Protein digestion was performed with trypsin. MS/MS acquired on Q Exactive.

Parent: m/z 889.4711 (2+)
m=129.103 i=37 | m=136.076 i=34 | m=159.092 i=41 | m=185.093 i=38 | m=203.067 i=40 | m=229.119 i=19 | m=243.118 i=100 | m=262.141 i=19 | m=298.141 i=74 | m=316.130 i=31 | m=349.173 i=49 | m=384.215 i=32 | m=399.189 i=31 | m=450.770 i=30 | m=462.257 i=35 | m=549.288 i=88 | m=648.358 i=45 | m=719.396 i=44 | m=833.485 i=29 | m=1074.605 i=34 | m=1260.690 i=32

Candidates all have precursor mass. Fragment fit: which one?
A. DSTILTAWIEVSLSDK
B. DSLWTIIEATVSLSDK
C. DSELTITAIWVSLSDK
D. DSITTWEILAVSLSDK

D fits best. Matched b and y ions: 6 for A, 6 for B, 6 for C and 9 for D.

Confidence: almost certain
Interpreted peaks: 129.103 -> y1-H2O; 159.092 -> W immonium; 203.067 -> b2; 262.141 -> y2; 298.141 -> b3-H2O; 316.130 -> internal WE; 349.173 -> y3; 399.189 -> b4-H2O; 462.257 -> y4; 549.288 -> y5; 648.358 -> y6; 719.396 -> y7; 1074.605 -> y10; 1260.690 -> y11